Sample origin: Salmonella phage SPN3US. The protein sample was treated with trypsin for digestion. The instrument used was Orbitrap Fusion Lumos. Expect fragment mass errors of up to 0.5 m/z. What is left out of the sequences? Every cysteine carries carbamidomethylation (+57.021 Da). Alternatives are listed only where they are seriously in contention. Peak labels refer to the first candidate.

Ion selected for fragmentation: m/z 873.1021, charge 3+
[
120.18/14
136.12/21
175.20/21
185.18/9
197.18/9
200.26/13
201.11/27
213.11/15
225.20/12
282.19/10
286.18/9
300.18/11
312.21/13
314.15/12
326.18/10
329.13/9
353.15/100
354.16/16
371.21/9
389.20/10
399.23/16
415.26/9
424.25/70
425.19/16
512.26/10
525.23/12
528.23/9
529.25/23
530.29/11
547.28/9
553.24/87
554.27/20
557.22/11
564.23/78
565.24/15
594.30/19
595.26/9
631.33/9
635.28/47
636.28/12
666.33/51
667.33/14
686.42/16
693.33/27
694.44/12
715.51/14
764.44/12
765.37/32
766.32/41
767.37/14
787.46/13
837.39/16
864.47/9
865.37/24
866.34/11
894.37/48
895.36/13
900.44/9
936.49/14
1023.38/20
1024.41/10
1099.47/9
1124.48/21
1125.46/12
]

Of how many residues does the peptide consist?
The peptide is 24 residues long.

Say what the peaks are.
136.12 imm(Y), 175.20 y1, 197.18 a2, 353.15 b3, 354.16 b3 iso1, 424.25 b4, 425.19 b4 iso1, 512.26 y9++, 525.23 a5, 553.24 b5, 554.27 b5 iso1, 564.23 y4, 565.24 y4 iso1, 635.28 y5, 636.28 y5 iso1, 666.33 b6, 667.33 b6 iso1, 765.37 b7, 766.32 y6, 767.37 y6 iso1, 837.39 y7, 864.47 b8, 894.37 y8, 895.36 y8 iso1, 1023.38 y9, 1024.41 y9 iso1, 1124.48 y10, 1125.46 y10 iso1

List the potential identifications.
1) (-17.03)-QLQAEIVVSLVDSQTEGAMAPYER 99%

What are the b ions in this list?
b3, b4, b5, b6, b7 and b8.

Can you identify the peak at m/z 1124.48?
Ion: y10. m/z: 1124.48. Corresponds to the last 10 residues (TEGAMAPYER), charge 1+.